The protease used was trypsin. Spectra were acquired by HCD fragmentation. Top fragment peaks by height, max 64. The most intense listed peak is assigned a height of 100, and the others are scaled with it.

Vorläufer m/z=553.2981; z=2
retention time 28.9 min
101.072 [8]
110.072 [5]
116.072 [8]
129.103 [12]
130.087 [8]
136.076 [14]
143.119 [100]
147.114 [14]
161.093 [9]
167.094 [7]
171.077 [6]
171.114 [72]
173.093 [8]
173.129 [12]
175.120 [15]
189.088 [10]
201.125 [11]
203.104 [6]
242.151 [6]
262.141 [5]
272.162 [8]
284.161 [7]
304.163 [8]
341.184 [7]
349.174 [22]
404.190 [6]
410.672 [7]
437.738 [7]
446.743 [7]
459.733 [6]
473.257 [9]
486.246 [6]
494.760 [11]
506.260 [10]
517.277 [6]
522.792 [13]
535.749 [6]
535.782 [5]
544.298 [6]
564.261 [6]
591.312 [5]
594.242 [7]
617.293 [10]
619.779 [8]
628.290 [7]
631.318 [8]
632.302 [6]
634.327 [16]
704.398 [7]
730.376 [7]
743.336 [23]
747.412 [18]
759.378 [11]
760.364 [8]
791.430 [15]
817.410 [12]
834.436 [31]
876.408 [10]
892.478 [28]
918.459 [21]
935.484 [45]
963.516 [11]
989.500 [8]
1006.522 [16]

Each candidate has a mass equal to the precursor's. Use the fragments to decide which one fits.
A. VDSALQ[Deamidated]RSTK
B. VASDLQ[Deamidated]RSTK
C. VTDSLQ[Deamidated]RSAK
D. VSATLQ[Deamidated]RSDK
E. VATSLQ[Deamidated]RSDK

VATSLQ[Deamidated]RSDK, choice E. The b and y ion matches total 2 for A, 4 for B, 3 for C, 6 for D and 8 for E.

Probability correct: 0.90
Other candidates: VATSLQR[Deamidated]SDK (0.10)
Annotated peaks, assuming the first: 129.103 y1-H2O; 130.087 y1-NH3; 143.119 a2; 147.114 y1; 161.093 TS-CO internal; 171.077 TS-H2O internal; 171.114 b2; 173.093 AT internal; 173.129 SL-CO internal; 189.088 TS internal; 201.125 SL internal; 262.141 y2; 272.162 b3; 341.184 b4-H2O; 349.174 y3; 459.733 y8-NH3²⁺; 494.760 y9-H2O²⁺; 544.298 parent-H2O²⁺; 617.293 y5-NH3; 730.376 y6-NH3; 817.410 y7-NH3; 834.436 y7; 918.459 y8-NH3; 935.484 y8; 989.500 y9-NH3; 1006.522 y9